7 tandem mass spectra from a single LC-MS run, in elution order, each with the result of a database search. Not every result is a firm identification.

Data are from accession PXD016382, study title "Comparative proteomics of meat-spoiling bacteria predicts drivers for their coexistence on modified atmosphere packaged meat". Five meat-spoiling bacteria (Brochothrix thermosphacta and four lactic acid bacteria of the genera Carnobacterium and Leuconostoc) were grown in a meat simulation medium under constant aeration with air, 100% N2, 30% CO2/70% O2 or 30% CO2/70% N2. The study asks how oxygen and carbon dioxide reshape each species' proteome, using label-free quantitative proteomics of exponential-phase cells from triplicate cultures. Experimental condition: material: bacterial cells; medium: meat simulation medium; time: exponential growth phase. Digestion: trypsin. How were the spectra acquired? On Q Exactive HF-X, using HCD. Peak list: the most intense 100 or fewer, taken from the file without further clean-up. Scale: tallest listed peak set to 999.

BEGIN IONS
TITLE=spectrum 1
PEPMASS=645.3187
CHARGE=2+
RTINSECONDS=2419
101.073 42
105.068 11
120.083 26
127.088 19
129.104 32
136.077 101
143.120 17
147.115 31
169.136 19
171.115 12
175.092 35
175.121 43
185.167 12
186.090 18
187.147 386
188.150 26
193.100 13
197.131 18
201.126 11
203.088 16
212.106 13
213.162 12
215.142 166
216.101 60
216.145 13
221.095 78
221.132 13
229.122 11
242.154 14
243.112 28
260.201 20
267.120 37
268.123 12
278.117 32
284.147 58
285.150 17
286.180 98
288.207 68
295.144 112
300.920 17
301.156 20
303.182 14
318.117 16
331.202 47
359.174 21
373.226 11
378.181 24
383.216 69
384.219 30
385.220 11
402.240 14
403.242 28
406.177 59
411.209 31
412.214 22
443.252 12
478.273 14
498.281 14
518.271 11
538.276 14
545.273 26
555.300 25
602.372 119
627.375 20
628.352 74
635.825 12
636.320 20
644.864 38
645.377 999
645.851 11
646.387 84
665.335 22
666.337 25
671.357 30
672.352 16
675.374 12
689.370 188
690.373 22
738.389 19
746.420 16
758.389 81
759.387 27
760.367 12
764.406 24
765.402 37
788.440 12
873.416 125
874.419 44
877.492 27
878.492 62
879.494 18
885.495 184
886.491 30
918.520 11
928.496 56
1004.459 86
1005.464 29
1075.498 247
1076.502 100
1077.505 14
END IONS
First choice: TIAMDSTD[Dehydrated]GLQR
Confidence: 0.70
Competing matches: TIAMDST[Dehydrated]DGLQR 0.10; TIAMDS[Dehydrated]TDGLQR 0.05; another sequence or form 0.15
Localization is not certain.
Observed mass: 1288.623 Da
Marked peaks (top candidate): 187.147 -> a2, 1075.498 -> y10, 215.142 -> b2, 873.416 -> y8, 1076.502 -> y10 M+1, 286.180 -> b3, 1004.459 -> y9, 758.389 -> y7, 874.419 -> y8 M+1, 175.121 -> y1, 101.073 -> Imm-Q, 671.357 -> y6, 1005.464 -> y9 M+1, 759.387 -> y7 M+1, 188.150 -> a2 M+1, 636.320 -> parent-H2O 2+, 197.131 -> b2-H2O, 318.117 -> AMD internal, 1077.505 -> y10 M+2, 303.182 -> y2, 216.145 -> b2 M+1

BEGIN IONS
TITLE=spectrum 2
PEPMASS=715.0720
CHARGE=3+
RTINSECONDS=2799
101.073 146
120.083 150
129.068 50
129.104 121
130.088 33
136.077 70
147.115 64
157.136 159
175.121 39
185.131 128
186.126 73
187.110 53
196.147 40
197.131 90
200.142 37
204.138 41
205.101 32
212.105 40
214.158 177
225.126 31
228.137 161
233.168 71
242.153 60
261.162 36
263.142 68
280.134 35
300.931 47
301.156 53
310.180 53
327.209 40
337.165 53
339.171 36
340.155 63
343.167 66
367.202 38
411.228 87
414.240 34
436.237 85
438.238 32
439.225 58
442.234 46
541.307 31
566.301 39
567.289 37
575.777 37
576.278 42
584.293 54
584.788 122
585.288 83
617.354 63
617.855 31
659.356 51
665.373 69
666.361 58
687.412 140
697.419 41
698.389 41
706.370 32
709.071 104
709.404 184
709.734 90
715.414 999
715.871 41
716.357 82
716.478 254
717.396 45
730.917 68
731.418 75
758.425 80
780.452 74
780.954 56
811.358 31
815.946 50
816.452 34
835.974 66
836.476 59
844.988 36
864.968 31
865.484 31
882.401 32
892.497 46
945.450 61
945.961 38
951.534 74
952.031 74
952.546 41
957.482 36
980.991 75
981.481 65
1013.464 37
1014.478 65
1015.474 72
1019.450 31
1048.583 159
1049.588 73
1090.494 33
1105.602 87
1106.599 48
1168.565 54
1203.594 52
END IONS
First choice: QIDVQVVQK[Carbamidomethyl]PETAVQLYK
Confidence: 0.20
Competing matches: QIDVQVVQKPE[Carbamidomethyl]TAVQLYK 0.10; another sequence or form 0.70
Localization is not certain.
Observed mass: 2142.194 Da
Marked peaks (top candidate): 709.404 -> parent-NH3 3+, 214.158 -> a2, 1048.583 -> y9, 101.073 -> a1, 129.104 -> y1-H2O, 709.071 -> parent-H2O 3+, 709.734 -> parent-NH3 3+ M+1, 731.418 -> y12 2+ M+1, 780.452 -> y13 2+, 951.534 -> y16 2+, 952.031 -> y16 2+ M+1, 1049.588 -> y9 M+1, 136.077 -> Imm-Y, 665.373 -> b6-H2O, 730.917 -> y12 2+, 835.974 -> y14-NH3 2+, 343.167 -> DVQ internal, 147.115 -> y1, 617.354 -> y10 2+, 340.155 -> b3-NH3, 242.153 -> b2, 836.476 -> y14-NH3 2+ M+1, 439.225 -> b4-NH3, 666.361 -> b6-NH3, 780.954 -> y13 2+ M+1, 310.180 -> y2, 892.497 -> b8-H2O, 442.234 -> DVQV internal, 327.209 -> VQV internal, 566.301 -> b5-H2O, 567.289 -> b5-NH3, 339.171 -> b3-H2O, 130.088 -> y1-NH3, 438.238 -> b4-H2O, 617.855 -> y10 2+ M+1, 225.126 -> b2-NH3

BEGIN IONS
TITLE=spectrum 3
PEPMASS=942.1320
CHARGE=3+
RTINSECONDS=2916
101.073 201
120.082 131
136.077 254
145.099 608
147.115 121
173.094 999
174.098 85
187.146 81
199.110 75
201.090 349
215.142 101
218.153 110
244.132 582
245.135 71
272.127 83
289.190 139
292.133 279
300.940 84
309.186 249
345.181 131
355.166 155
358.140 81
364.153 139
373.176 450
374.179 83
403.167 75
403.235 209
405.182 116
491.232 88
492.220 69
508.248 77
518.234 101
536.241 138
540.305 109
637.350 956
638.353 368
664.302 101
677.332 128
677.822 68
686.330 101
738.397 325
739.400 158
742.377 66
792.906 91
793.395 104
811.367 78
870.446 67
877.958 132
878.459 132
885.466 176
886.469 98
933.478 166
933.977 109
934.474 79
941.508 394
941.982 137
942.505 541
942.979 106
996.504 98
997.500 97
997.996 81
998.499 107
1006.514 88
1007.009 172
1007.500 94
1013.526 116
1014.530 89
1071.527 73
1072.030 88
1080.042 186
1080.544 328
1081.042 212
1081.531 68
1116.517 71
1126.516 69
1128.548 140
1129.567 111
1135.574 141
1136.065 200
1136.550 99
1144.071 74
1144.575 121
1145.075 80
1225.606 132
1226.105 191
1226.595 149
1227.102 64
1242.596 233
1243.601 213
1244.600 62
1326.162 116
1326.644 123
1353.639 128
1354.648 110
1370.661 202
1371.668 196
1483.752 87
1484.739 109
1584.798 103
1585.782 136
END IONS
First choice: TAAEYQFEQGLTIQNDQFTPHNAAK isolated at M+2
Confidence: 0.99
Bonds covered: 20 of 24
Observed mass: 2823.374 Da (M+2 peak)
Marked peaks: 173.094 -> b2, 637.350 -> y6, 145.099 -> y3 2+, 244.132 -> b3, 373.176 -> b4, 638.353 -> y6 M+1, 201.090 -> AE internal, 1080.544 -> y19 2+ M+1, 738.397 -> y7, 292.133 -> YQ internal, 136.077 -> Imm-Y, 1242.596 -> y11, 1243.601 -> y11 M+1, 1081.042 -> y19 2+ M+2, 403.235 -> y4, 1370.661 -> y12, 101.073 -> Imm-Q, 1371.668 -> y12 M+1, 1226.105 -> y21 2+ M+1, 1080.042 -> y19 2+, 885.466 -> y8, 1007.009 -> y18 2+ M+1, 933.478 -> y17-NH3 2+, 739.400 -> y7 M+1, 355.166 -> b4-H2O, 1128.548 -> y10, 289.190 -> y3, 364.153 -> AEY internal, 536.241 -> b5, 878.459 -> y16 2+ M+1, 877.958 -> y16 2+, 1225.606 -> y21 2+, 345.181 -> a4, 120.082 -> Imm-F, 1353.639 -> y12-NH3, 1144.575 -> y20 2+ M+1, 147.115 -> y1, 405.182 -> QFE internal, 1013.526 -> y9, 218.153 -> y2, 1354.648 -> y12-NH3 M+1, 933.977 -> y17-NH3 2+ M+1, 998.499 -> y9-NH3 M+2, 1584.798 -> y14, 215.142 -> LT internal, 664.302 -> b6, 518.234 -> b5-H2O, 886.469 -> y8 M+1, 996.504 -> y9-NH3, 997.500 -> y9-NH3 M+1, 792.906 -> y14 2+, 1014.530 -> y9 M+1, 1072.030 -> y19-NH3 2+ M+1, 1006.514 -> y18 2+, 1483.752 -> y13, 174.098 -> b2 M+1, 272.127 -> AAE internal, 374.179 -> b4 M+1, 358.140 -> QND internal, 187.146 -> LT-CO internal, 1145.075 -> y20 2+ M+2, 934.474 -> y17-NH3 2+ M+2, 811.367 -> b7, 508.248 -> a5, 199.110 -> TP internal, 1144.071 -> y20 2+, 1071.527 -> y19-NH3 2+, 245.135 -> b3 M+1, 742.377 -> y13 2+, 1244.600 -> y11 M+2

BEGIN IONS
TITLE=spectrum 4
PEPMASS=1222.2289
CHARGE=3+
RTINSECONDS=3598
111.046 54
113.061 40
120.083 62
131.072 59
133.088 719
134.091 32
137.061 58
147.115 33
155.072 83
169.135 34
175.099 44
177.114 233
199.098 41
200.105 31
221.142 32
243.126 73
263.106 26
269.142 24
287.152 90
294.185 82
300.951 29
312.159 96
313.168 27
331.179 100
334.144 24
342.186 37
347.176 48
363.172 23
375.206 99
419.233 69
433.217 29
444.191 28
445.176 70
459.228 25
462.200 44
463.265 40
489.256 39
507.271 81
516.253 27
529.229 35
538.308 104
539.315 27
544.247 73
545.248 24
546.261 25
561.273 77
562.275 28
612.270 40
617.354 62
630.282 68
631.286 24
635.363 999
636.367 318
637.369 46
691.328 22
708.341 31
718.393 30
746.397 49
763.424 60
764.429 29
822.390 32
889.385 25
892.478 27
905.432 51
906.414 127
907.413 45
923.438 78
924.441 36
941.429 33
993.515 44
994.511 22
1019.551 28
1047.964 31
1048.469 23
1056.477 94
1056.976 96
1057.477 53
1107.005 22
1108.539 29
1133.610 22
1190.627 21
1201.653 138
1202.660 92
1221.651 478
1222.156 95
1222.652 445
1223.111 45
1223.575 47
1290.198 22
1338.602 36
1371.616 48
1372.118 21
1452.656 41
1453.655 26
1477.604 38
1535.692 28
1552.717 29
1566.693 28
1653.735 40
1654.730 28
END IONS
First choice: QAFDVFNTPTSNETPVDFSNNDDDTEQPPFFK isolated at M+1
Confidence: 0.98
Bonds covered: 20 of 31
Observed mass: 3663.665 Da (M+1 peak)
Marked peaks: 635.363 -> y5, 636.367 -> y5 M+1, 906.414 -> b8-NH3, 538.308 -> y4, 312.159 -> PVD internal, 1056.976 -> y18 2+ M+1, 1056.477 -> y18 2+, 294.185 -> y2, 923.438 -> b8, 561.273 -> b5, 544.247 -> b5-NH3, 445.176 -> b4-NH3, 630.282 -> PTSNET internal, 120.083 -> Imm-F, 763.424 -> y6, 1057.477 -> y18 2+ M+2, 905.432 -> b8-H2O, 746.397 -> y6-NH3, 347.176 -> b3, 637.369 -> y5 M+2, 907.413 -> b8-NH3 M+1, 462.200 -> b4, 993.515 -> y8, 1452.656 -> y12, 1653.735 -> y14, 489.256 -> PPFF internal, 342.186 -> PPF internal, 1338.602 -> y11, 924.441 -> b8 M+1, 529.229 -> PTSNE internal, 147.115 -> y1, 822.390 -> b7, 708.341 -> b6, 200.105 -> b2, 1047.964 -> y18-NH3 2+, 1108.539 -> y9, 764.429 -> y6 M+1, 1552.717 -> b14, 1566.693 -> y13, 562.275 -> b5 M+1, 444.191 -> b4-H2O, 1654.730 -> y14 M+1, 1535.692 -> b14-NH3, 539.315 -> y4 M+1, 263.106 -> FD internal, 1453.655 -> y12 M+1, 546.261 -> y9-NH3 2+, 459.228 -> PVDF internal, 631.286 -> PTSNET internal M+1, 334.144 -> AFD internal, 545.248 -> b5-NH3 M+1, 363.172 -> FNT internal, 1048.469 -> y18-NH3 2+ M+1, 994.511 -> y8 M+1, 1107.005 -> y19 2+

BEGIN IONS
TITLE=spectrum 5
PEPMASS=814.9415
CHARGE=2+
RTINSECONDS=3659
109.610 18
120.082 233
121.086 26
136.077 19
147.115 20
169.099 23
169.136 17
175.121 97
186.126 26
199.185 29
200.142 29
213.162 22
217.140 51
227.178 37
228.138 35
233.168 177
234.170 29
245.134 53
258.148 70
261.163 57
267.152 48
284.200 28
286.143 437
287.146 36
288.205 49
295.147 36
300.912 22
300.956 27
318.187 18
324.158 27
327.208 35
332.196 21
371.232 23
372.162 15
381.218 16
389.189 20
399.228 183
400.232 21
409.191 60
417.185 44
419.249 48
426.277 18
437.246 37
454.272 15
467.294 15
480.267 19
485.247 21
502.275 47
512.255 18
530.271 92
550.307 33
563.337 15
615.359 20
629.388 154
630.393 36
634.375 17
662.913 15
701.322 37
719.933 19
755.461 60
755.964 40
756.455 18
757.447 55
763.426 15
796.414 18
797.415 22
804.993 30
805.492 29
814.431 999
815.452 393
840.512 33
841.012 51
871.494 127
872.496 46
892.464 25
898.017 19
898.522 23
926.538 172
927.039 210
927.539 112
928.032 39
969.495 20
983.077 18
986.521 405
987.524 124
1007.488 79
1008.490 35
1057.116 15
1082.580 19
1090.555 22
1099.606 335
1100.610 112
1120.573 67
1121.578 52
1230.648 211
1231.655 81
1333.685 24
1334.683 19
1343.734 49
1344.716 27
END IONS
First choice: DGLLMLN[Deamidated]NQPLMIR
Confidence: 0.98
Bonds covered: 10 of 13
Observed mass: 1627.868 Da
Marked peaks: 286.143 -> b3, 986.521 -> y8, 1099.606 -> y9, 1230.648 -> y10, 399.228 -> b4, 629.388 -> y5, 871.494 -> y7, 987.524 -> y8 M+1, 1100.610 -> y9 M+1, 175.121 -> y1, 530.271 -> b5, 1231.655 -> y10 M+1, 258.148 -> a3, 757.447 -> y6, 245.134 -> LM internal, 217.140 -> LM-CO internal, 1343.734 -> y11, 288.205 -> y2, 419.249 -> y3, 502.275 -> a5, 872.496 -> y7 M+1, 227.178 -> LL internal, 630.393 -> y5 M+1, 287.146 -> b3 M+1, 550.307 -> y9 2+, 199.185 -> LL-CO internal, 284.200 -> GLL internal, 371.232 -> a4, 485.247 -> y8-NH3 2+, 400.232 -> b4 M+1, 969.495 -> y8-NH3, 1082.580 -> y9-NH3, 512.255 -> b5-H2O, 381.218 -> b4-H2O

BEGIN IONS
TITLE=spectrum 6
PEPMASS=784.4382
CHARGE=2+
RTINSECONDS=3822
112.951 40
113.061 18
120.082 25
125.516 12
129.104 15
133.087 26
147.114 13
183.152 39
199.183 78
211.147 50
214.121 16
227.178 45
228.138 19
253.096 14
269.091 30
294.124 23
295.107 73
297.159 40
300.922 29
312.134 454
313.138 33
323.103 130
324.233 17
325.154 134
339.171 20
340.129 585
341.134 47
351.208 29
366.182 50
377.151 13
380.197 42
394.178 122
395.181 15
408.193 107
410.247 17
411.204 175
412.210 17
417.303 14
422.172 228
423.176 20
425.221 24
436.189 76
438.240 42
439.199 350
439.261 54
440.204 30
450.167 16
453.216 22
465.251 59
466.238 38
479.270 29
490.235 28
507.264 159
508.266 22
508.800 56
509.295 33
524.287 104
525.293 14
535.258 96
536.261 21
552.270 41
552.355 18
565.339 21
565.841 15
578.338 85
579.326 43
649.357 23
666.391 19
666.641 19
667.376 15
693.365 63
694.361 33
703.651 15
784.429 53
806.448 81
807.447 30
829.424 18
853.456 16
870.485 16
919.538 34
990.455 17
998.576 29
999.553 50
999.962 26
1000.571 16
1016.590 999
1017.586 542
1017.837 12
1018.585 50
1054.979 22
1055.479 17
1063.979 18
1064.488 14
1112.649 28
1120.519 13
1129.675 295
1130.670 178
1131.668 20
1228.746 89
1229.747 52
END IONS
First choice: ND[Dehydrated]GAVLPILDLNGFK
Confidence: 0.85
Competing matches: another sequence or form 0.15
Bonds covered: 11 of 14
Observed mass: 1566.862 Da
Marked peaks: 1016.590 -> y9, 340.129 -> b4, 1017.586 -> y9 M+1, 312.134 -> a4, 439.199 -> b5, 1129.675 -> y10, 422.172 -> b5-NH3, 1130.670 -> y10 M+1, 411.204 -> a5, 325.154 -> D[Dehydrated]GAV internal, 323.103 -> b4-NH3, 535.258 -> b6-NH3, 1228.746 -> y11, 578.338 -> y5, 806.448 -> y7, 199.183 -> IL-CO internal, 693.365 -> y6, 465.251 -> y4, 508.800 -> y9 2+, 439.261 -> PILD internal, 1229.747 -> y11 M+1, 1018.585 -> y9 M+2, 211.147 -> LP internal, 341.134 -> b4 M+1, 227.178 -> IL internal, 183.152 -> LP-CO internal, 919.538 -> y8, 313.138 -> a4 M+1, 807.447 -> y7 M+1, 269.091 -> b3, 440.204 -> b5 M+1, 998.576 -> y9-H2O, 351.208 -> y3, 1112.649 -> y10-NH3, 120.082 -> Imm-F, 565.339 -> y10 2+, 536.261 -> b6-NH3 M+1, 1131.668 -> y10 M+2, 423.176 -> b5-NH3 M+1, 666.391 -> PILDLN internal, 228.138 -> LN internal, 412.210 -> a5 M+1, 324.233 -> LPI internal, 129.104 -> y1-H2O, 565.841 -> y10 2+ M+1, 147.114 -> y1

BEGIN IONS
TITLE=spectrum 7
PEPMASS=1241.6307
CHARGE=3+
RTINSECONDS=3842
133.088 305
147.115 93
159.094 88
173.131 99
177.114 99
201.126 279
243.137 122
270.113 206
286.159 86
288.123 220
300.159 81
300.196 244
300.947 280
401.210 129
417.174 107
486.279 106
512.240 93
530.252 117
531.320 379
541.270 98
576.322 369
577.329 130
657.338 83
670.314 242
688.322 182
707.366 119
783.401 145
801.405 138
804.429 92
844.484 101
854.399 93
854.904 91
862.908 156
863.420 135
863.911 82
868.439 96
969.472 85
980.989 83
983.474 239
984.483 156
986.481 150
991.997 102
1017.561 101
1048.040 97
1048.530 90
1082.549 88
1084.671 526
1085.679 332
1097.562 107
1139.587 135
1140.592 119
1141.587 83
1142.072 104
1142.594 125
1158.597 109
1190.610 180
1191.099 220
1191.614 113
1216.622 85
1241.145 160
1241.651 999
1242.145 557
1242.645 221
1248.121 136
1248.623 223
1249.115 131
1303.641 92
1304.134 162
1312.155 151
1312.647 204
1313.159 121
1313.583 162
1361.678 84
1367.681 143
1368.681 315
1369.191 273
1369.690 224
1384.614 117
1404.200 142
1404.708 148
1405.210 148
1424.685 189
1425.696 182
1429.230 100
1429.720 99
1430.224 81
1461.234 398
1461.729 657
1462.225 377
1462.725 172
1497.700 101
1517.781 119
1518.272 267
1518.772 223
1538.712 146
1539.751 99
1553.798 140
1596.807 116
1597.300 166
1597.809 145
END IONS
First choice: GTELESAINALQDGEVLM[Oxidation]VENTRFEDVVDGVEVK isolated at M+1
Confidence: 0.99
Bonds covered: 16 of 33
Observed mass: 3721.870 Da (M+1 peak)
Marked peaks: 1461.729 -> y26 2+ M+1, 1461.234 -> y26 2+, 531.320 -> y5, 1462.225 -> y26 2+ M+2, 1368.681 -> y24 2+, 1369.191 -> y24 2+ M+1, 1518.272 -> y27 2+ M+1, 670.314 -> b7-H2O, 1369.690 -> y24 2+ M+2, 1248.623 -> y22 2+ M+1, 1518.772 -> y27 2+ M+2, 288.123 -> b3, 270.113 -> b3-H2O, 1312.647 -> y23 2+ M+1, 688.322 -> b7, 1190.610 -> y21 2+, 1462.725 -> y26 2+ M+3, 1597.300 -> y29 2+ M+1, 1304.134 -> y23-NH3 2+ M+1, 1312.155 -> y23 2+, 986.481 -> b10, 1405.210 -> y25 2+ M+2, 1404.708 -> y25 2+ M+1, 783.401 -> b8-H2O, 1597.809 -> y29 2+ M+2, 1404.200 -> y25 2+, 801.405 -> b8, 1248.121 -> y22 2+, 1249.115 -> y22 2+ M+2, 401.210 -> b4, 1313.159 -> y23 2+ M+2, 1517.781 -> y27 2+, 530.252 -> b5, 1596.807 -> y29 2+, 1158.597 -> y21-CH4SO 2+, 1097.562 -> y19 2+, 844.484 -> y8, 1429.230 -> y26-CH4SO 2+, 1429.720 -> y26-CH4SO 2+ M+1, 1048.040 -> y18 2+, 868.439 -> y15 2+, 512.240 -> b5-H2O, 147.115 -> y1, 1303.641 -> y23-NH3 2+, 1082.549 -> b11-NH3, 969.472 -> b10-NH3, 1430.224 -> y26-CH4SO 2+ M+2